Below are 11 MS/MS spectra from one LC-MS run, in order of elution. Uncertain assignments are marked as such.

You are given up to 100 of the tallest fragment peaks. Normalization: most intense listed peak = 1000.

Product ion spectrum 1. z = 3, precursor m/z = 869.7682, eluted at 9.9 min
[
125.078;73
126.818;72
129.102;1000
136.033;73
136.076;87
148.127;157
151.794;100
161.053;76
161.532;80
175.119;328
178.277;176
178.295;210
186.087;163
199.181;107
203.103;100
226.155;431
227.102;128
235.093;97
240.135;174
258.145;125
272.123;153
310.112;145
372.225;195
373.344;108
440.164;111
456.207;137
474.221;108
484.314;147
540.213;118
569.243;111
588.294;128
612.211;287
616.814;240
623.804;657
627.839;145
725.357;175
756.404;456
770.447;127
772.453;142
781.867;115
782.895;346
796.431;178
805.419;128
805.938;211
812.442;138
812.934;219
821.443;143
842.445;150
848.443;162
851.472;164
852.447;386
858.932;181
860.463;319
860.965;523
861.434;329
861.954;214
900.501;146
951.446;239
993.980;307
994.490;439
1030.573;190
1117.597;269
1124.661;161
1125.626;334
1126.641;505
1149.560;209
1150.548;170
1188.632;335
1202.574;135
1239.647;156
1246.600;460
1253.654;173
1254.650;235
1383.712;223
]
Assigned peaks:
175.12: y1
588.29: y5
725.36: y6
951.45: y8
1149.56: y10
1246.60: y11
623.80: y11^2+
993.98: y18^2+
203.10: b2
272.12: b3-H2O
474.22: b5-H2O
994.49: y18^2+ isotope
Top candidate: TTSTTKPETSTPKPPTPEHPNMAR selected as M+1
Confidence: very likely
PTMs: none; Molecular formula: C110H180N32O39S; Backbone bonds with an ion: 8 of 23; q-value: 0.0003; From protein: DnaJ homolog subfamily A member 4 (Dnaja4, A0A1S6GWG7); Residues whose order the peaks leave open: S3-K6, P7-K13, P15-T16, P17-E18, P20-A23

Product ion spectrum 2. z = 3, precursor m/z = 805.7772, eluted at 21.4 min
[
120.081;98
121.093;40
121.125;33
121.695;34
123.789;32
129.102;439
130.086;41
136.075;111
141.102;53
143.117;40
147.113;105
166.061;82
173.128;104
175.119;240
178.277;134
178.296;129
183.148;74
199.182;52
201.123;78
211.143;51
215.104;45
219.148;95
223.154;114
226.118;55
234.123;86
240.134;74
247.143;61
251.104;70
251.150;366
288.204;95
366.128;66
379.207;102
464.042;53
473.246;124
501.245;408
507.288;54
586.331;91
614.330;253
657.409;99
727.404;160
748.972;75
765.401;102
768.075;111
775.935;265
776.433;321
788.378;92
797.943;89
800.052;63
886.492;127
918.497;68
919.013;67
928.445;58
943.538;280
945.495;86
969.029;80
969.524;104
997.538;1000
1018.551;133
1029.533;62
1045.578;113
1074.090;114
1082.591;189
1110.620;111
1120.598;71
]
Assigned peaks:
175.12: y1
288.20: y2
727.40: y12^2+
775.94: y13^2+
918.50: y16^2+
969.03: y17^2+
1018.55: y18^2+
1082.59: y19^2+
251.15: b2
379.21: b3
1120.60: b20^2+
1074.09: y19-NH3^2+
223.15: a2
776.43: y13^2+ isotope
969.52: y17^2+ isotope
Top candidate: IHQVTGLDPERLSSLHTLELR selected as M+1
Confidence: very likely
PTMs: none; Molecular formula: C105H176N32O33; Backbone bonds with an ion: 8 of 20; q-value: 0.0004; From protein: Leucine-rich repeat-containing protein 23 (Lrrc23, O35125); Residues whose order the peaks leave open: I1-H2, G6-D8, E10-E19

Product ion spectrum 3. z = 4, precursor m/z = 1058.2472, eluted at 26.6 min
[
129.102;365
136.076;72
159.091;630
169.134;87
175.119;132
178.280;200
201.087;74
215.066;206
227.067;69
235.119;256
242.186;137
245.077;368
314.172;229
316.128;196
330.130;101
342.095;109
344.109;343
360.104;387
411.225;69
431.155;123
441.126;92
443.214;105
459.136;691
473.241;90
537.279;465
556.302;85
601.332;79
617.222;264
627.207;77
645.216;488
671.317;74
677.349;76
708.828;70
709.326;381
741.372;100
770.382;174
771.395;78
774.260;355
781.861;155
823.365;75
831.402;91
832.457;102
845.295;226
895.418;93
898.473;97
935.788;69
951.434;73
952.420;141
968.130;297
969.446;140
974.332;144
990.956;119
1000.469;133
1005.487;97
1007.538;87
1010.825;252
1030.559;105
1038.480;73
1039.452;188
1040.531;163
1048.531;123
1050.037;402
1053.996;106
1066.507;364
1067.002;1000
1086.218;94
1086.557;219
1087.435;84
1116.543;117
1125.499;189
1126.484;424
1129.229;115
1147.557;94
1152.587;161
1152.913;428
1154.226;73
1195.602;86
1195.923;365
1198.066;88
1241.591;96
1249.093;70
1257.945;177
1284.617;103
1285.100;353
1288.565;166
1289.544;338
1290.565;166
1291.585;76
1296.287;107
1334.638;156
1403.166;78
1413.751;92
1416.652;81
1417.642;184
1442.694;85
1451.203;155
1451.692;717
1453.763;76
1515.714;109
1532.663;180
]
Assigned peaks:
175.12: y1
537.28: y4
709.33: y6
823.37: y7
951.43: y9
1038.48: y10
1125.50: y11
1288.57: y12
1416.65: y13
708.83: y13^2+
1066.51: y19^2+
1284.62: y23^2+
1451.20: y26^2+
1152.59: y31^3+
1195.60: y32^3+
1000.47: b17^2+
1442.69: y26-NH3^2+
1054.00: p-NH3^4+
136.08: imm(Y)
159.09: imm(W)
1152.91: y31^3+ isotope
Top candidate: [+43.0058]-GDEDWEAEILKPHVSSYVPVFEKDKYSSGANGDTFNR
Confidence: long shot

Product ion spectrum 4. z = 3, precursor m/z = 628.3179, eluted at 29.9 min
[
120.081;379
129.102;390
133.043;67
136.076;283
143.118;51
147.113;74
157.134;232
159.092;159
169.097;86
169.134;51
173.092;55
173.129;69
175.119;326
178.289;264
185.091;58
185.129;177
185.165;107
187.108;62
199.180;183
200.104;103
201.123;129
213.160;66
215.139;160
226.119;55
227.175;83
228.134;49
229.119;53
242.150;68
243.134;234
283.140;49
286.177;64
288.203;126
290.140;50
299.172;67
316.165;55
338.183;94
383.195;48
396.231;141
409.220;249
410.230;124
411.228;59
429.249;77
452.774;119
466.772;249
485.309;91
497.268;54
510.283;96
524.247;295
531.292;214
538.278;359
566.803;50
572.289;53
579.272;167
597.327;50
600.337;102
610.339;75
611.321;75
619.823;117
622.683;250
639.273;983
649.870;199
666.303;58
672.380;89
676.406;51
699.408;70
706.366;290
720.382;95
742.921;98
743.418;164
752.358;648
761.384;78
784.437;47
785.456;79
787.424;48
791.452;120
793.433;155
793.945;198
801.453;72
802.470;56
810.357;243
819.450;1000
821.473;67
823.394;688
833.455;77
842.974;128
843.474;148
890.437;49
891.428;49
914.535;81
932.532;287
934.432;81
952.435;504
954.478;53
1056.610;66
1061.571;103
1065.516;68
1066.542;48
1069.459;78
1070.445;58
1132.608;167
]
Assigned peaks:
175.12: y1
579.27: y4
290.14: y4^2+
666.30: y5
810.36: y7
1069.46: y9
185.13: b2
286.18: b3
157.13: a2
120.08: imm(F)
133.04: imm(C(cam))
Top candidate: ALTPAFLVC[+57.0215]VGSSPFC[+57.0215]R selected as M+1
Confidence: likely

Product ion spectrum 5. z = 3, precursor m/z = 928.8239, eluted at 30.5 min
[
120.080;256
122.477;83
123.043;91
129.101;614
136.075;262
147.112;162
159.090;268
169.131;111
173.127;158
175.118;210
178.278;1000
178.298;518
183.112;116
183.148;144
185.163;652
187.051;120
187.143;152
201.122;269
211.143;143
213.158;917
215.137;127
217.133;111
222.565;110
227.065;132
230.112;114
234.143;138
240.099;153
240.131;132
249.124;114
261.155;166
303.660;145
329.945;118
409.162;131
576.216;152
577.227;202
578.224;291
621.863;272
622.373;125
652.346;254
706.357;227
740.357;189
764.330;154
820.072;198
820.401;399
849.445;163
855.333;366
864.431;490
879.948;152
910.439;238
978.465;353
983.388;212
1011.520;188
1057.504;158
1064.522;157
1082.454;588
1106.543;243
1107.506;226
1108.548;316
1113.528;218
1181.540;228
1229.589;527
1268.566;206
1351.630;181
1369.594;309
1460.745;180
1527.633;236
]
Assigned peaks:
175.12: y1
652.35: y4
864.43: y6
978.47: y7
1106.54: y8
1229.59: y19^2+
820.07: y19^3+
213.16: b2
185.16: a2
136.08: imm(Y)
159.09: imm(W)
820.40: y19^3+ isotope
Top candidate: LVLPMIKEHIMQMLQNPDWKYR selected as M+1
Confidence: very likely
PTMs: none; Molecular formula: C127H203N33O31S3; Backbone bonds with an ion: 7 of 21; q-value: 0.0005; From protein: Importin-5 (Ipo5, Q8BKC5); Residues whose order the peaks leave open: L1-V2, P4-L14, P17-D18, W19-Y21

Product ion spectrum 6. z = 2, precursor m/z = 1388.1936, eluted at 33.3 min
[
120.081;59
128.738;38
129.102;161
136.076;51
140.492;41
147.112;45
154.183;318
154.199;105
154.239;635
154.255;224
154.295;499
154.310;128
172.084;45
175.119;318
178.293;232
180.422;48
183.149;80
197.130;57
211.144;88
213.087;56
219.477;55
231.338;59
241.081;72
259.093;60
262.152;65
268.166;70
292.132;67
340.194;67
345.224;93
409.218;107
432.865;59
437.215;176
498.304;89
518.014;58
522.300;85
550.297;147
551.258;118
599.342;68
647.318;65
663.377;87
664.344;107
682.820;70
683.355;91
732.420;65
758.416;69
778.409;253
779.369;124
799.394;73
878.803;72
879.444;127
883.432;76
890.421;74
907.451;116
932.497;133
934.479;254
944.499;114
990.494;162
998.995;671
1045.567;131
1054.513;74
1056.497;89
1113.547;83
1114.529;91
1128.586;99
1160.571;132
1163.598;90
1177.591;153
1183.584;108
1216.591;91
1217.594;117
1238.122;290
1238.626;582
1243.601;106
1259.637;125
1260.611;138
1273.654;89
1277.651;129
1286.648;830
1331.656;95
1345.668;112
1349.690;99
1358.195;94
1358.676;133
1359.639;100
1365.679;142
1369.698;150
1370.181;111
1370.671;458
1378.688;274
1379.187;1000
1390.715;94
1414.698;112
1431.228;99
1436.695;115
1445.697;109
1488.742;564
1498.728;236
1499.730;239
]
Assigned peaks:
175.12: y1
262.15: y2
409.22: y3
522.30: y4
1286.65: y10
1498.73: y12
799.39: y13^2+
934.48: y15^2+
999.00: y16^2+
1056.50: y17^2+
1238.12: y20^2+
437.22: b4
550.30: b5
663.38: b6
778.41: b7
907.45: b8
1177.59: b10
1488.74: b13
1183.58: b20^2+
1054.51: y8-H2O
990.49: y16-NH3^2+
1160.57: b10-NH3
1259.64: b11-NH3
1378.69: p-H2O^2+
1379.19: p-NH3^2+
213.09: internal-PD
120.08: imm(F)
136.08: imm(Y)
1238.63: y20^2+ isotope
1499.73: y12 isotope
Top candidate: GLEHLLDENRVPDLTQMYQLFSR selected as M+1
Confidence: very likely
PTMs: none; Molecular formula: C122H192N34O38S; Backbone bonds with an ion: 13 of 22; From protein: Cullin-4A (Cul4a, Q3TCH7); Residues whose order the peaks leave open: G1-E3, N9-R10, P12-D13, L14-Q19

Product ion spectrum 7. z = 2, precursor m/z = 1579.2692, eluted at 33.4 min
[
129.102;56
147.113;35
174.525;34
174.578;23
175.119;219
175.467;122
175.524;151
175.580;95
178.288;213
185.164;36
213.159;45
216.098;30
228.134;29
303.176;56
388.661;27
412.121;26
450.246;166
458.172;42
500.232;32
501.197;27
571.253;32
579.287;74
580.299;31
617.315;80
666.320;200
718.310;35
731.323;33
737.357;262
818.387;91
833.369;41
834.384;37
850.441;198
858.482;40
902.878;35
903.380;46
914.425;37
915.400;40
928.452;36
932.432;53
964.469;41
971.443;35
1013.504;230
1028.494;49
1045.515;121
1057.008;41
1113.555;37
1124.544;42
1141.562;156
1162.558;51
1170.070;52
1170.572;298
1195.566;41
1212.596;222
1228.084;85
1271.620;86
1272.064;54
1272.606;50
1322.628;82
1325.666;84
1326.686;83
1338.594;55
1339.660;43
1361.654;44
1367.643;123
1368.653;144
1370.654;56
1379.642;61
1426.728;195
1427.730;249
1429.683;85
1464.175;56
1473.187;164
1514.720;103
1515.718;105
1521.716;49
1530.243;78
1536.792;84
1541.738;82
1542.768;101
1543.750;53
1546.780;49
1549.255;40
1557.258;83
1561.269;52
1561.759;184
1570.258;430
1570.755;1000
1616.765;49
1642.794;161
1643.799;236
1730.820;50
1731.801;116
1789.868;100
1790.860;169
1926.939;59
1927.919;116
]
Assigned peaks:
175.12: y1
303.18: y2
450.25: y3
579.29: y4
666.32: y5
737.36: y6
850.44: y7
1013.50: y8
1141.56: y9
1212.60: y10
1426.73: y12
1642.79: y14
1789.87: y15
1926.94: y16
1170.07: y21^2+
213.16: b2
818.39: b8
932.43: b9
1045.52: b10
1367.64: b14
1514.72: b15
1124.54: y9-NH3
1195.57: y10-NH3
1464.18: y27-NH3^2+
914.43: b9-H2O
915.40: b9-NH3
1028.49: b10-NH3
185.16: a2
1339.66: a14
1570.26: p-NH3^2+
216.10: internal-TN
228.13: internal-NI
1170.57: y21^2+ isotope
1368.65: b14 isotope
1427.73: y12 isotope
1515.72: b15 isotope
1570.76: p-NH3^2+ isotope
1643.80: y14 isotope
1790.86: y15 isotope
Top candidate: VLSTNTSDNIGGAHFTDTLAQYLASEFQR selected as M+1
Confidence: near certain
PTMs: none; Molecular formula: C137H210N38O48; Backbone bonds with an ion: 18 of 28; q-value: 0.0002; From protein: Heat shock 70 kDa protein 14 (Hspa14, Q99M31); Residues whose order the peaks leave open: V1-L2, S3-D8, G11-A13, T16-D17, T18-L19

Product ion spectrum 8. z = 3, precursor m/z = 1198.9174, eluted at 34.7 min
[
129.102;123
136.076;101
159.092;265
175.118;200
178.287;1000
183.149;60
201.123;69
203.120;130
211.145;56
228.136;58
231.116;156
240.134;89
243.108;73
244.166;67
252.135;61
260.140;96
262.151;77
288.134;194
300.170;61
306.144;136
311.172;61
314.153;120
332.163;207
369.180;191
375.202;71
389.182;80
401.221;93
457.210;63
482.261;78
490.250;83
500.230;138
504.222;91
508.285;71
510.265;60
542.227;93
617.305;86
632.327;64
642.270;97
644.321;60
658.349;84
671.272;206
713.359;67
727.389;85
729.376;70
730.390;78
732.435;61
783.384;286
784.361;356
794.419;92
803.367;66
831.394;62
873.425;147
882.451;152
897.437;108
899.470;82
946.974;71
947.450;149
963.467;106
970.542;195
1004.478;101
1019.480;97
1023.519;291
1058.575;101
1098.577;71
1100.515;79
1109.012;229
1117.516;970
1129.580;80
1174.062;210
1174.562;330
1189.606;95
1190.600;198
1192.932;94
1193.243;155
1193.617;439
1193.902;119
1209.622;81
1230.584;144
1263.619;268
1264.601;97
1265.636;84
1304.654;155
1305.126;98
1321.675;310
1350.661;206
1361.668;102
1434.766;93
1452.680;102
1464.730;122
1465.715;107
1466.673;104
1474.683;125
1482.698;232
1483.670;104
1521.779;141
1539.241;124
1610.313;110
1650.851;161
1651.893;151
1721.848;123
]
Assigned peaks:
175.12: y1
783.38: y6
882.45: y7
510.27: y8^2+
1263.62: y10
632.33: y10^2+
1350.66: y11
1464.73: y12
946.97: y16^2+
1004.48: y17^2+
1117.52: y19^2+
1174.06: y20^2+
1230.58: y21^2+
1482.70: y25^2+
1539.24: y26^2+
231.12: b2
332.16: b3
873.43: b7
1361.67: b11
1109.01: y19-NH3^2+
314.15: b3-H2O
500.23: b4-H2O
203.12: a2
1193.24: p-NH3^3+
401.22: internal-TWL
642.27: internal-PEDSNV
159.09: imm(W)
1174.56: y20^2+ isotope
Top candidate: MVTWLNQN[+0.9840]FLLPEDSNVQNSPFHVC[+57.0215]FTSLR
Confidence: toss-up
Alternatives: MVTWLNQNFLLPEDSNVQNSPFHVC[+57.0215]FTSLR selected as M+1 (long shot); MVTWLN[+0.9840]QNFLLPEDSNVQNSPFHVC[+57.0215]FTSLR (long shot)
A deamidated peptide is hard to tell from a heavier isotope of the unmodified one.
From protein: BBSome complex member BBS2 (Bbs2, Q9CWF6)

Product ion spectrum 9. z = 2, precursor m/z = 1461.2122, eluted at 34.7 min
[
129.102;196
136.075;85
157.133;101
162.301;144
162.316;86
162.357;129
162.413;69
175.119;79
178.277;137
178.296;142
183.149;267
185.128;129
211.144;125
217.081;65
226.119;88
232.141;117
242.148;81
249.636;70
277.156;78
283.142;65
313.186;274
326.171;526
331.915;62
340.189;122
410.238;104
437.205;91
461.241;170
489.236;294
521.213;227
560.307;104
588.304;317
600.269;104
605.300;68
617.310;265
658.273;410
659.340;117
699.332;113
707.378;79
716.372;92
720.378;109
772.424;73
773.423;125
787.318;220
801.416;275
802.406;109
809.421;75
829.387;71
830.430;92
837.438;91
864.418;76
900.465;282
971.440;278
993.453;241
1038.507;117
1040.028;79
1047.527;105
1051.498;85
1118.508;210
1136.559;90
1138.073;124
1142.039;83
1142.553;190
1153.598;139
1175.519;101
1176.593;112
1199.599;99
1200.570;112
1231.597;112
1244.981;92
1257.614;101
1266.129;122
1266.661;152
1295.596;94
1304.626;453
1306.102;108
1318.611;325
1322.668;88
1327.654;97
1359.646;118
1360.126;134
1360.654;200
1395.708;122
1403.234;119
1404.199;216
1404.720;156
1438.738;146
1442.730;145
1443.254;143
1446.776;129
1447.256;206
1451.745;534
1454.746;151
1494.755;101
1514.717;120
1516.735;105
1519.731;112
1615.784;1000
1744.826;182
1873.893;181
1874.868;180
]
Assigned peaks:
175.12: y1
232.14: y2
521.21: y4
658.27: y5
787.32: y6
971.44: y8
1118.51: y9
1231.60: y10
1318.61: y11
1615.78: y14
1744.83: y15
1873.89: y16
1142.04: y19^2+
1304.63: y22^2+
185.13: b2
313.19: b3
410.24: b4
801.42: b7
900.47: b8
1176.59: b10
864.42: y15-NH3^2+
1051.50: y18-H2O^2+
1295.60: y22-H2O^2+
1359.65: y23-H2O^2+
1360.13: y23-NH3^2+
157.13: a2
773.42: a7
326.17: internal-PID
461.24: internal-FALE
489.24: internal-PIDY
588.30: internal-PIDYV
136.08: imm(Y)
Top candidate: ALQPIDYVFEEPSISLFALEHC[+57.0215]EGR selected as M+1
Confidence: near certain
PTMs: carbamidomethylation on C22; Molecular formula: C132H198N32O41S; Backbone bonds with an ion: 18 of 24; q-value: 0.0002; From protein: Beta/gamma crystallin domain-containing protein 3 (Crybg3, Q80W49); Residues whose order the peaks leave open: A1-L2, I5-D6, P12-I14, A18-L19, C22-E23

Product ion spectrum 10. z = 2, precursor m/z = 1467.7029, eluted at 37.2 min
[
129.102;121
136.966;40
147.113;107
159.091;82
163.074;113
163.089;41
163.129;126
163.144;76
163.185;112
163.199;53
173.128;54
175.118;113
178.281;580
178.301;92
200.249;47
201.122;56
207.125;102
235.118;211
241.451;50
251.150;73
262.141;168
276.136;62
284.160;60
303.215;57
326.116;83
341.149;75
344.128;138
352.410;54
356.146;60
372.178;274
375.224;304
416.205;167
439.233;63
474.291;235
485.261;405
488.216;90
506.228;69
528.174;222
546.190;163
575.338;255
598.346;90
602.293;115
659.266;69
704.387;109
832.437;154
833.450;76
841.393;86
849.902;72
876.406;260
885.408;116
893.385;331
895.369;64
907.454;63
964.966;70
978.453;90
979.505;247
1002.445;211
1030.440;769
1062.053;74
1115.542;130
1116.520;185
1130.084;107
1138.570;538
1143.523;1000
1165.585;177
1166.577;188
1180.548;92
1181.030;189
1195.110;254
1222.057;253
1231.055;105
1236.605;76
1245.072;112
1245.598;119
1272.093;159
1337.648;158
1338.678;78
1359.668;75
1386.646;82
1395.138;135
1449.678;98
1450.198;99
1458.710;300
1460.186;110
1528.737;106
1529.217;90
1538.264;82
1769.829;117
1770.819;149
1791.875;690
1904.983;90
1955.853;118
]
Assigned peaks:
147.11: y1
262.14: y2
375.22: y3
474.29: y4
575.34: y5
704.39: y6
832.44: y7
979.51: y8
1165.59: y9
1236.61: y10
1337.65: y11
1791.88: y15
1904.98: y16
1138.57: y19^2+
1195.11: y20^2+
344.13: b3
546.19: b5
659.27: b6
893.39: b8
1030.44: b9
1143.52: b10
849.90: b15^2+
1769.83: b16
885.41: b16^2+
978.45: b17^2+
1180.55: b20^2+
1231.06: b21^2+
129.10: y1-H2O
326.12: b3-H2O
528.17: b5-H2O
876.41: b16-H2O^2+
1222.06: b21-H2O^2+
1272.09: b22-NH3^2+
1002.45: a9
1458.71: p-H2O^2+
173.13: internal-SL-CO
201.12: internal-SL
207.13: internal-PH-CO
235.12: internal-PH
251.15: internal-HI
276.14: internal-FQ
356.15: internal-PEE
372.18: internal-PHH
485.26: internal-IPHH
159.09: imm(W)
1770.82: b16 isotope
Top candidate: C[+39.9949]SLSDIPHHIPEEVTAWFQETVLDK
Confidence: likely

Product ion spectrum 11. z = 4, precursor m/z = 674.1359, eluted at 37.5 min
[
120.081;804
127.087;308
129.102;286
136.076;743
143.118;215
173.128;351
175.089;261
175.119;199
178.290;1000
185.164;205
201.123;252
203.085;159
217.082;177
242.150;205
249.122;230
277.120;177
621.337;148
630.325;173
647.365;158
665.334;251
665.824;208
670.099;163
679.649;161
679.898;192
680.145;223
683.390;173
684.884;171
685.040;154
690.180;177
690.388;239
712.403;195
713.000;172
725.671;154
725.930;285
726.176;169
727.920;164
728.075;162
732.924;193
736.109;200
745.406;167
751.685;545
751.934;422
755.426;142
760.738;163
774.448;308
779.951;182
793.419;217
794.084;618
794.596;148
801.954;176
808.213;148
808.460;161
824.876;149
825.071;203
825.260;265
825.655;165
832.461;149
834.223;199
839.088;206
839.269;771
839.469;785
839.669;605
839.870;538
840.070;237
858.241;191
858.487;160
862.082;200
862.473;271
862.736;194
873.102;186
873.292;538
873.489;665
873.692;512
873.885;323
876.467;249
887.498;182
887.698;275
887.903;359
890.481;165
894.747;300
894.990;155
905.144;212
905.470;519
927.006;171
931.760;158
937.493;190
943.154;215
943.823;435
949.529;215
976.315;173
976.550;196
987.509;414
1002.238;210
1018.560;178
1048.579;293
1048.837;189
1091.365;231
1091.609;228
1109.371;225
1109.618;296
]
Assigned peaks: no assignments
Top candidate: none found

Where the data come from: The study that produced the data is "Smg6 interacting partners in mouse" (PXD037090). Sample origin: Mus musculus. Sample conditions: material: chromatoid body from testis; genotype: control (Smg6 floxed, Ngn3-Cre negative); extract: DDX4 immunoprecipitation (chromatoid body isolation). The enzyme used for digestion was trypsin. Instrument used: LTQ Orbitrap Elite. Fragmentation used: HCD.